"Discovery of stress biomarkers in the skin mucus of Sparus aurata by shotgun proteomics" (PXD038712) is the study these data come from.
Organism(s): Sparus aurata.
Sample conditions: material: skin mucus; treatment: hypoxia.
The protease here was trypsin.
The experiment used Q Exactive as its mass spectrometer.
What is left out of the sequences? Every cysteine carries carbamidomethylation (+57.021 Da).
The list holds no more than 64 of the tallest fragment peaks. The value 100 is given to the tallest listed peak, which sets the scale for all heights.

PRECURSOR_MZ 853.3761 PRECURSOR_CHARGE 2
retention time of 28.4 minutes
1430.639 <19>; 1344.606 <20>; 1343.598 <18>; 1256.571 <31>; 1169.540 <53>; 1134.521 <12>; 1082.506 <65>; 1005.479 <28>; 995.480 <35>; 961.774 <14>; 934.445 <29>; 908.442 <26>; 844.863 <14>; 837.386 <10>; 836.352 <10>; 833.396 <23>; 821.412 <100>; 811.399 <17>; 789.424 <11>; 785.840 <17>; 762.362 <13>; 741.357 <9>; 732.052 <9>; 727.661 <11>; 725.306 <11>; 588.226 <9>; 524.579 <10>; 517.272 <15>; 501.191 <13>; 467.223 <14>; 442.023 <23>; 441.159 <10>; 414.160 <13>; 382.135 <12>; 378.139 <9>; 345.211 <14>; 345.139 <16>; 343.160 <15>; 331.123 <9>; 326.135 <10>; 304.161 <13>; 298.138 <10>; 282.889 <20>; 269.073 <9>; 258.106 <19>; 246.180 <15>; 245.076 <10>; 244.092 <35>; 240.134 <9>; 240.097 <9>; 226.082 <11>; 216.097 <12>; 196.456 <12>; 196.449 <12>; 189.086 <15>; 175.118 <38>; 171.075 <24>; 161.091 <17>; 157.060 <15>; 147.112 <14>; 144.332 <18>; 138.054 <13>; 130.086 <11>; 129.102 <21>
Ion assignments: 161.091 a2+, 171.075 b2-H2O+, 175.118 y1+, 189.086 b2+, 258.106 b3-H2O+, 304.161 y2+, 345.139 b4-H2O+, 467.223 y3+, 821.412 y7+, 844.863 parent-NH3++, 908.442 y8+, 995.480 y9+, 1082.506 y10+, 1169.540 y11+, 1256.571 y12+, 1343.598 y13+, 1344.606 y13+ M+1, 1430.639 y14+
Leading candidate: TSSSSSSSSSPSGLYER - secure
Modifications: none | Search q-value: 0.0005 | Protein: Bifunctional glutamate/proline--tRNA ligase (EPRS1, A0A671YUF6) | Position in protein: 896-912 | Protein's organism: Sparus aurata | Precursor neutral mass: 1704.738 Da